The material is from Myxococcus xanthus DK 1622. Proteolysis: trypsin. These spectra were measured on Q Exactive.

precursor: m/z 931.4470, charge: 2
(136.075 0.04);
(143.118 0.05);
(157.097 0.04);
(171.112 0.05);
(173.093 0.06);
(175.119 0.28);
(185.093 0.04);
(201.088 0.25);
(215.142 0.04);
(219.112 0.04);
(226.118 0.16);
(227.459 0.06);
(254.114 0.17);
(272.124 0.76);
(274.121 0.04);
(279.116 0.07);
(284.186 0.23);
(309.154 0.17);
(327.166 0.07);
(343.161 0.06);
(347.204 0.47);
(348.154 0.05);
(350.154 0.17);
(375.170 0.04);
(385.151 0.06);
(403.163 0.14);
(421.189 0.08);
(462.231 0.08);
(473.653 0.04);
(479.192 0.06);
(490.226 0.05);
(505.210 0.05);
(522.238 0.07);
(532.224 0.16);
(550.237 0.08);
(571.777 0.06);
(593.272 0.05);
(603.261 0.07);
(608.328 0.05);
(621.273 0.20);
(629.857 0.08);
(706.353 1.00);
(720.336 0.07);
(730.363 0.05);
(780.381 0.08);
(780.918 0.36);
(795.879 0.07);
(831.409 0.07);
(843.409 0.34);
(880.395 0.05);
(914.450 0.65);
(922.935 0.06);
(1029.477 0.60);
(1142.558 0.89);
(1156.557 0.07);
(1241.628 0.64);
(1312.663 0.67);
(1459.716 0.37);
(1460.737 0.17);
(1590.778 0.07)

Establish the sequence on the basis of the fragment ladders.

The precursor sits at m/z 931.4470 with charge 2+, so the neutral mass is 1860.879 Da.

y ions, from the C-terminus, starting at water plus a proton (19.018):
y1 175.119: +156.101 = R
y3 347.204: +172.085 = a gap that could be A + T
y4 462.231: +115.027 = D
y6 706.353: +244.122 = a gap that could be F + P, or L/I + M
y7 843.409: +137.056 = H
y8 914.450: +71.041 = A
y9 1029.477: +115.027 = D
y10 1142.558: +113.081 = L/I
y11 1241.628: +99.070 = V
y12 1312.663: +71.035 = A
y13 1459.716: +147.053 = F
From the final y ion to the whole peptide (MH+): 402.17 = residues left unassigned

b ladder from the N-terminus, baseline proton = 1.007:
b2 201.088: +200.081 = a gap that could be A + E
b3 272.124: +71.036 = A
b4 403.163: +131.039 = M
b5 550.237: +147.074 = F
b6 621.273: +71.036 = A
b7 720.336: +99.063 = V
b? 1156.557: +436.221 = residues left unassigned

From these steps alone: [gap 200.081]AMFAVLDAH[gap 244.122]D[gap 172.085]R. L is written for L/I.

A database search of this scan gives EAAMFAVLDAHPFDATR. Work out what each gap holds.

EA accounts for the 200.081 gap (calc. 200.080).
PF accounts for the 244.122 gap (calc. 244.121).
AT accounts for the 172.085 gap (calc. 172.085).
Whole peptide: calculated 1860.883 Da, measured 1860.879.

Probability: 0.99
Fragment ions: 143.118 AV-CO internal | 171.112 AV internal | 173.093 a2 | 175.119 y1 | 201.088 b2 | 219.112 FA internal | 254.114 b3-H2O | 272.124 b3 | 274.121 AAM internal | 279.116 MF internal | 347.204 y3 | 350.154 AMF internal | 375.170 a4 | 385.151 b4-H2O | 403.163 b4 | 421.189 AAMF internal | 462.231 y4 | 522.238 a5 | 532.224 b5-H2O | 550.237 b5 | 571.777 y10^2 | 593.272 a6 | 603.261 b6-H2O | 621.273 b6 | 706.353 y6 | 720.336 b7 | 730.363 y13^2 | 831.409 y15^2 | 843.409 y7 | 914.450 y8 | 922.935 prec-NH3^2 | 1029.477 y9 | 1142.558 y10 | 1156.557 b11 | 1241.628 y11 | 1312.663 y12 | 1459.716 y13 | 1590.778 y14